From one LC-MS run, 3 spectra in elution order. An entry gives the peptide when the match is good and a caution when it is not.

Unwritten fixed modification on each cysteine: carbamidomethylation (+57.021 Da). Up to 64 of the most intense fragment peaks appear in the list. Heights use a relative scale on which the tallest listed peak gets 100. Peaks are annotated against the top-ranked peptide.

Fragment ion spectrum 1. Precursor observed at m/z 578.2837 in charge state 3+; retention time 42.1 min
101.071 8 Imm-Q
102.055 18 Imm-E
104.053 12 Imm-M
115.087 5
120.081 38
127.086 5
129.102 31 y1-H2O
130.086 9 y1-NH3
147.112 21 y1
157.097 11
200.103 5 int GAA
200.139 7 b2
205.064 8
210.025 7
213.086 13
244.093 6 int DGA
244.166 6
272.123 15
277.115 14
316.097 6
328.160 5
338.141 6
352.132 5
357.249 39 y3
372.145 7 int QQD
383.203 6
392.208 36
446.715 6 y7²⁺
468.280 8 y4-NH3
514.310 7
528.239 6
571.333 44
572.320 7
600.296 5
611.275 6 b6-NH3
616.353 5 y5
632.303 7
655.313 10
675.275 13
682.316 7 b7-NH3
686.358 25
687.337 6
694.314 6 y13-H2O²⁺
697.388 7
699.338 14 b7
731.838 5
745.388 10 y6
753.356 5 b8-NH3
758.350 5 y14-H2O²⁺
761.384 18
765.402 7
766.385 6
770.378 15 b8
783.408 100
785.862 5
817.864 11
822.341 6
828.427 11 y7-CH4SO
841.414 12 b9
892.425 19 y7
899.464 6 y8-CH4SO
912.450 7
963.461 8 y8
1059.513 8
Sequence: AKQQDGAAAM[+15.9949]EMQPLK, fair, 80%; else AKQQDGAAAMEM[+15.9949]QPLK, speculative, 20%
Positional isomers that this scan does not fully resolve.

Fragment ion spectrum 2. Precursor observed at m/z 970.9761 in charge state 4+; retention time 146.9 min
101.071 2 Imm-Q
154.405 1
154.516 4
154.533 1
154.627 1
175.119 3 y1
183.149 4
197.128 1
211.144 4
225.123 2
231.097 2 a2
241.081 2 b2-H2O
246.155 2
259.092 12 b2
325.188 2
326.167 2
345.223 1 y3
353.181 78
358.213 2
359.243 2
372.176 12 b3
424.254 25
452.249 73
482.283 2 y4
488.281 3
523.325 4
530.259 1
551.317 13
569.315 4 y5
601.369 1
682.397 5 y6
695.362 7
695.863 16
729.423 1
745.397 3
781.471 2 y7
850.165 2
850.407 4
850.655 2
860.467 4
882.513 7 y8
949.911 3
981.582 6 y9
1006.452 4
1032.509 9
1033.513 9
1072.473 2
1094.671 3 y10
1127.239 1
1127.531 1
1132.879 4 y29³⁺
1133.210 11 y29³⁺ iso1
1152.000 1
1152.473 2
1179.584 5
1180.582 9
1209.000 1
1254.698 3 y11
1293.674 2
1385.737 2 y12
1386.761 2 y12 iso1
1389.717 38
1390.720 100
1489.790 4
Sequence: EELLPAEETEQDKEHTCETLLMCIVTVLSHGLR, good, 90%
Error: +1.5 ppm
Cleavages seen: 14 of 32
Stretches of unproven order: P5-L21, G31-L32

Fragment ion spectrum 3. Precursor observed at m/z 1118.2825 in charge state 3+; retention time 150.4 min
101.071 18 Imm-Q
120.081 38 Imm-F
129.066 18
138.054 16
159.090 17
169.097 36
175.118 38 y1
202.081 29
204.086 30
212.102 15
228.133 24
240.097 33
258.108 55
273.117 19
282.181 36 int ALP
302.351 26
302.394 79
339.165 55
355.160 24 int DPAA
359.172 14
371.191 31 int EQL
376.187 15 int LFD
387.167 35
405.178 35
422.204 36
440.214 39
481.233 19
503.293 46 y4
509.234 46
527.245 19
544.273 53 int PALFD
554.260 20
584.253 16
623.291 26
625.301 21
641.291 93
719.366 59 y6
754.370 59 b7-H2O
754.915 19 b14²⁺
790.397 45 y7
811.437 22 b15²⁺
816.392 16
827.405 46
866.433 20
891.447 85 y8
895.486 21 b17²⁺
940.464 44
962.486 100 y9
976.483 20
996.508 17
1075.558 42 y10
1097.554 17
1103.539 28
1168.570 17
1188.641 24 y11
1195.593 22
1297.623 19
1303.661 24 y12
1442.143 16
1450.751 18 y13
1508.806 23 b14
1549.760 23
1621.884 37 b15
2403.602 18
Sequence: ATEQLQTILRDPAALPALFDLLATATDSQIR, good, 90%
Error: +6.5 ppm
Cleavages seen: 13 of 30
Stretches of unproven order: A1-A14, P16-A17, T26-D27, S28-I30

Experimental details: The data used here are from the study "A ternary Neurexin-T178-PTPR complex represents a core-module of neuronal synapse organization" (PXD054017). Organisms in this study: Mus musculus and Rattus norvegicus. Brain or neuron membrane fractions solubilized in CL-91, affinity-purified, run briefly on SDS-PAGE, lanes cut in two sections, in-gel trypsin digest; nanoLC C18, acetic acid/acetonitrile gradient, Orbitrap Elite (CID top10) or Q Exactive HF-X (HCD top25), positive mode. Sample conditions: material: brain membrane fraction; treatment: none (input membranes); method: Q Exactive HF-X, HCD top25. The peptides result from digestion with trypsin. Fragmentation technique: HCD.